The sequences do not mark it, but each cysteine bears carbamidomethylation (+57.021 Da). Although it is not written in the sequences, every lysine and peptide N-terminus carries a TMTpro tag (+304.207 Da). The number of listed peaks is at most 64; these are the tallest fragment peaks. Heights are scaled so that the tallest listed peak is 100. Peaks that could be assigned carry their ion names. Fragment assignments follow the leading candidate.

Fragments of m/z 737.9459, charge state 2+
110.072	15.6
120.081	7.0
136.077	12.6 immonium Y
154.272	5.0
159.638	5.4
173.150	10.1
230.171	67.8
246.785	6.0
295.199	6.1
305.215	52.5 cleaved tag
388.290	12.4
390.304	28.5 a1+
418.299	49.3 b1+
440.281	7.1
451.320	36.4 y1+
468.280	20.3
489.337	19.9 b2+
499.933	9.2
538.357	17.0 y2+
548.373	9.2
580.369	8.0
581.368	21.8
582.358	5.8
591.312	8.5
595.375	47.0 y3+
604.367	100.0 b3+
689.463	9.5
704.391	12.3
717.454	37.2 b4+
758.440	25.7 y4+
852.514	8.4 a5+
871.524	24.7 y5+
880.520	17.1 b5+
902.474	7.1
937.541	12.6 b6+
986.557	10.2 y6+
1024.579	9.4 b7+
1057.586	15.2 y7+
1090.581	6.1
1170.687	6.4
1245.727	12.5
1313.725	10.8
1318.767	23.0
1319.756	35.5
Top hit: LADLYGSK
ID confidence: 99%
Modified residues: only the fixed ones; Chemical formula: C55[13C]14H113N11[15N]4O19; Calculated mass: 1473.8688 Da; Intensity explained: 60%; Protein: Cadherin-11 (Cdh11, P55288); Location: 782-789; Taxon: Mus musculus; Stretches of unproven order: none

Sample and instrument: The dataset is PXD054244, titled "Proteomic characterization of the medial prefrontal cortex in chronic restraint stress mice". Origin (species): Mus musculus. Recorded for this sample: material: medial prefrontal cortex. The proteins underwent trypsin digestion. Source instrument: Orbitrap Fusion Lumos.